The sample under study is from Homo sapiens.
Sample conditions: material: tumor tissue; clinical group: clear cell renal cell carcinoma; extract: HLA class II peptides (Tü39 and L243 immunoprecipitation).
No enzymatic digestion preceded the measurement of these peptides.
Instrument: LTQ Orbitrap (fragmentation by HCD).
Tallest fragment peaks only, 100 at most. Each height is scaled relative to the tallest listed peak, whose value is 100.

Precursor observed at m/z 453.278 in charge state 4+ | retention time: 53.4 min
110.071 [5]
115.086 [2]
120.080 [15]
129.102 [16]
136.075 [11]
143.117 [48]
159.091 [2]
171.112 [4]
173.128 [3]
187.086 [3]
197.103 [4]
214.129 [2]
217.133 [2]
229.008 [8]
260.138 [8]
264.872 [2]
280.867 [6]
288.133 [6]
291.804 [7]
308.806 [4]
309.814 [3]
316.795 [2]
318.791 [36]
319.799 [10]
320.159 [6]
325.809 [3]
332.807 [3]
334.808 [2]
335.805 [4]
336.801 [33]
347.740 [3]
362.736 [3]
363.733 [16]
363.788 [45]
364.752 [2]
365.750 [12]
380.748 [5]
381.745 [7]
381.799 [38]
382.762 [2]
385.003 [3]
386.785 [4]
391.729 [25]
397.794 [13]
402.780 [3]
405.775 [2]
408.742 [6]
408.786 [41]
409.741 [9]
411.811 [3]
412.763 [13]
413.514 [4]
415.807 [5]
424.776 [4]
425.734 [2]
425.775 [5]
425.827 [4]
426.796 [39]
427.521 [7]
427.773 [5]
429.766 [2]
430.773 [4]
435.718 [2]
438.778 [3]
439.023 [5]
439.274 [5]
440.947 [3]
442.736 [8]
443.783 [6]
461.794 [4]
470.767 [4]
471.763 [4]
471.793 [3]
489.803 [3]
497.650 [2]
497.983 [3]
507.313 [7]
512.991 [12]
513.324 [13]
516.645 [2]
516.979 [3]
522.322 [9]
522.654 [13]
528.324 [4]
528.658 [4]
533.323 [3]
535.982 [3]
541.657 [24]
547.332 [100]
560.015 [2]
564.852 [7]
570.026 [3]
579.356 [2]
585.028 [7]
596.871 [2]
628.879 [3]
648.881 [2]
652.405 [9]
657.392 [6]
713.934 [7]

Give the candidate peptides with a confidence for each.
GLGRIGQAIARRLKPFG (confidence 0.99)

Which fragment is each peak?
mz,ion
120.080,imm F
143.117,a2
171.112,b2
320.159,y3
439.023,y16⁴⁺
439.274,y16⁴⁺ 13C
497.650,b14³⁺
497.983,b14³⁺ 13C
528.324,y14³⁺
528.658,y14³⁺ 13C
547.332,b11²⁺
564.852,y10²⁺
585.028,y16³⁺
628.879,y11²⁺
648.881,y12-NH3²⁺
657.392,y12²⁺
713.934,y13²⁺